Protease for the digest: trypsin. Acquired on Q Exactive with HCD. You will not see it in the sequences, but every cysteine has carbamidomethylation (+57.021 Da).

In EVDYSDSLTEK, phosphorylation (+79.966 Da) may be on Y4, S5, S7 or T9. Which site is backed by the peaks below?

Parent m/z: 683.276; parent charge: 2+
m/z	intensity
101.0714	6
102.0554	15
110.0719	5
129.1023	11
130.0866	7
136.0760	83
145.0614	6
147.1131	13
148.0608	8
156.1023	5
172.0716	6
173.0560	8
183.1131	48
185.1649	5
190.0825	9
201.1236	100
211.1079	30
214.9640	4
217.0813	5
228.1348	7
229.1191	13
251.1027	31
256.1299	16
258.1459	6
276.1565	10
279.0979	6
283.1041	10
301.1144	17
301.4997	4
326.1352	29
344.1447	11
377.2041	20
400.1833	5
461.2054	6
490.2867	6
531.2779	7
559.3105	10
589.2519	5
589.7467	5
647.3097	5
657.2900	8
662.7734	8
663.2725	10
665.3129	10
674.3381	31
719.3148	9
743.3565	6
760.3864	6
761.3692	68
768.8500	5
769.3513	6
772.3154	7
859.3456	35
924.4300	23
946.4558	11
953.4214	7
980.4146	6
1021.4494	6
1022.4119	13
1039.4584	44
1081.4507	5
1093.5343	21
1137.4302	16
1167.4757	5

Localization to S7 is in line with y5 at 657.2900 and y6 at 772.3154; localization to S5 is not. On the basis of y3 at 377.2041 and y4 at 490.2867, the site that fits is S7, not T9. Putting the modification on S7 matches y5 at 657.2900, y6 at 772.3154 and y7 at 859.3456; putting it on Y4 does not. The modification lies on S7, hence EVDYSDS[+79.9663]LTEK.

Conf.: confident
Assigned peaks: 102.0554 is a1 | 129.1023 is y1-H2O | 130.0866 is y1-NH3 | 136.0760 is Imm-Y | 147.1131 is y1 | 201.1236 is a2 | 211.1079 is b2-H2O | 229.1191 is b2 | 251.1027 is int(YS) | 258.1459 is y2-H2O | 276.1565 is y2 | 279.0979 is int(DY) | 326.1352 is b3-H2O | 344.1447 is b3 | 377.2041 is y3 | 490.2867 is y4 | 559.3105 is y5-H3PO4 | 657.2900 is y5 | 674.3381 is y6-H3PO4 | 761.3692 is y7-H3PO4 | 772.3154 is y6 | 859.3456 is y7 | 924.4300 is y8-H3PO4 | 1022.4119 is y8 | 1039.4584 is y9-H3PO4 | 1137.4302 is y9